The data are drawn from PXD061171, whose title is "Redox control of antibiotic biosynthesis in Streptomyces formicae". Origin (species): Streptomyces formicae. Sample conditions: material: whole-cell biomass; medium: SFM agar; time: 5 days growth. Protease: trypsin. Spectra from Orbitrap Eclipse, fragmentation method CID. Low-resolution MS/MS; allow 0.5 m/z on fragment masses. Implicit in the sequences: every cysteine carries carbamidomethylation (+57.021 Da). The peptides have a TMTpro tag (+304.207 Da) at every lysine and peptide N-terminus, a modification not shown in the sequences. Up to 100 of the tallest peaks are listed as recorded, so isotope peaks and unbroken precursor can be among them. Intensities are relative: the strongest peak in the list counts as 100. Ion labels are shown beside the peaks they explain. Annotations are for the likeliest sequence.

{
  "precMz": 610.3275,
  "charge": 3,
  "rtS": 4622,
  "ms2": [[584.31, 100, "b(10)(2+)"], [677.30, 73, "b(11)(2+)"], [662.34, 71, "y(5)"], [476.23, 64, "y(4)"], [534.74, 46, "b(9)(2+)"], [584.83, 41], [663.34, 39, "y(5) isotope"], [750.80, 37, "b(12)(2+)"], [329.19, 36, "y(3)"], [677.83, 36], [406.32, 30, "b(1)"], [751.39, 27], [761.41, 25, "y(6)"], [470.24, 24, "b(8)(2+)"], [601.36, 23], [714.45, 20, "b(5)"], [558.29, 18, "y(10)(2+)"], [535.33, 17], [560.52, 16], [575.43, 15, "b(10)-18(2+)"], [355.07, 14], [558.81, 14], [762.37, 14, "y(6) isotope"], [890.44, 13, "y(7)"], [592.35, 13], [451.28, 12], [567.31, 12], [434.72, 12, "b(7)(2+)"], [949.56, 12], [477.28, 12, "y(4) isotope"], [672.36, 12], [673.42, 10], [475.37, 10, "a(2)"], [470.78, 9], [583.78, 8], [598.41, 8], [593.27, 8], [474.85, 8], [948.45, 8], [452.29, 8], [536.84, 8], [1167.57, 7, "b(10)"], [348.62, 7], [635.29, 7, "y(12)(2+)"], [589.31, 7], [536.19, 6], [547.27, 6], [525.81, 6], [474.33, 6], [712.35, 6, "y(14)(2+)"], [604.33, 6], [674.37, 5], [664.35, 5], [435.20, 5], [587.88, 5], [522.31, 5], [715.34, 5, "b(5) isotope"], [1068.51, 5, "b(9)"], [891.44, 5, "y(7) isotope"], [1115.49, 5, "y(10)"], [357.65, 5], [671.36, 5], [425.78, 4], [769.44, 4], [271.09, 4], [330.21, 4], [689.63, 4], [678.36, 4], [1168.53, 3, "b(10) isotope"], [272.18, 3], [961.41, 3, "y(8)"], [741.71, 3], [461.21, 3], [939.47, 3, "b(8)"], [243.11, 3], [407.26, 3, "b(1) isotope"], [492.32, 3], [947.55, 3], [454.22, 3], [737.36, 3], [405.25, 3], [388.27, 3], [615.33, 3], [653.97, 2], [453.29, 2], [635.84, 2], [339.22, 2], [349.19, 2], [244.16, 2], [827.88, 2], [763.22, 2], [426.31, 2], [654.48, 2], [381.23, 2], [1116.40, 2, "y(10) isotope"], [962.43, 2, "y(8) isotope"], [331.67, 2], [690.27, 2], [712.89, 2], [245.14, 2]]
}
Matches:
- TPGPGPGAEVWFPGR - secure
Mods: only the fixed ones | Molecular formula: C79[13C]7H126N20[15N]2O22 | Calculated monoisotopic mass: 1827.9593 Da | Precursor error: +0.8 ppm | Bond coverage: 9 of 14 | Measured neutral mass: 1827.961 Da